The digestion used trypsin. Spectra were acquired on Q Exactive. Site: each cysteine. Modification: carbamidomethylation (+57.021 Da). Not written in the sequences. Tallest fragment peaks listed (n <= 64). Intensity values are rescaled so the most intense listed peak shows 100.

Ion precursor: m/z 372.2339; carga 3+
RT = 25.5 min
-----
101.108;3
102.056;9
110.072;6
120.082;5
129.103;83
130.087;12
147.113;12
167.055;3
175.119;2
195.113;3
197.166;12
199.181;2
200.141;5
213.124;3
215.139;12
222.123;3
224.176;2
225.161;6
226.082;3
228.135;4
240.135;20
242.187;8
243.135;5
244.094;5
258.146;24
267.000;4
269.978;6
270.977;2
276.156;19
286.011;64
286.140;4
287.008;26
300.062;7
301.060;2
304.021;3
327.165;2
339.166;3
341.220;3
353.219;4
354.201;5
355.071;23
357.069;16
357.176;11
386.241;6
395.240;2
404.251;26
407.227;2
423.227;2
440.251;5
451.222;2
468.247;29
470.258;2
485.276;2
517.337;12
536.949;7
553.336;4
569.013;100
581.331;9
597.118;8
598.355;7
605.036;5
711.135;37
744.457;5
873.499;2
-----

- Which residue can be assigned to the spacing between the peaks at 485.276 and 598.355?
  The spacing of 113.079 matches leucine or isoleucine (L/I), whose residue mass is 113.084.

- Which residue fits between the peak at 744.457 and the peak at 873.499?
  Delta = 129.042; match: glutamate (E) (residue mass 129.043).

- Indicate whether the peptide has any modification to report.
  No, none.

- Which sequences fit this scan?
  KLENLIKEK (99%)

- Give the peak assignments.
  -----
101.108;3 a1
102.056;9 immonium E
110.072;6 n/a
120.082;5 n/a
129.103;83 y1-H2O
130.087;12 y1-NH3
147.113;12 y1
167.055;3 n/a
175.119;2 n/a
195.113;3 n/a
197.166;12 n/a
199.181;2 n/a
200.141;5 n/a
213.124;3 n/a
215.139;12 n/a
222.123;3 n/a
224.176;2 b2-H2O
225.161;6 b2-NH3
226.082;3 n/a
228.135;4 n/a
240.135;20 n/a
242.187;8 b2
243.135;5 n/a
244.094;5 n/a
258.146;24 y2-H2O
267.000;4 n/a
269.978;6 n/a
270.977;2 n/a
276.156;19 y2
286.011;64 n/a
286.140;4 n/a
287.008;26 n/a
300.062;7 n/a
301.060;2 n/a
304.021;3 n/a
327.165;2 n/a
339.166;3 internal-LEN-H2O
341.220;3 internal-NLI
353.219;4 b3-H2O
354.201;5 b3-NH3
355.071;23 n/a
357.069;16 n/a
357.176;11 internal-LEN
386.241;6 y3-H2O
395.240;2 n/a
404.251;26 y3
407.227;2 n/a
423.227;2 n/a
440.251;5 n/a
451.222;2 n/a
468.247;29 b4-NH3
470.258;2 internal-LENL
485.276;2 b4
517.337;12 y4
536.949;7 n/a
553.336;4 n/a
569.013;100 n/a
581.331;9 b5-NH3
597.118;8 n/a
598.355;7 b5
605.036;5 n/a
711.135;37 n/a
744.457;5 y6
873.499;2 y7
-----

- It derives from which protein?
  Tyrosine phenol-lyase (tpl, A0A0B7GY79, Treponema phagedenis), residues 168 to 176.

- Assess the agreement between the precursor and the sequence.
  The error is +3.7 ppm, given a calculated m/z of 372.2325.

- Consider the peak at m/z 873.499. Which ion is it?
  m/z 873.499: y7, the last 7 residues (ENLIKEK), charge 1+.

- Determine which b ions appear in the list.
  b2, b4 and b5.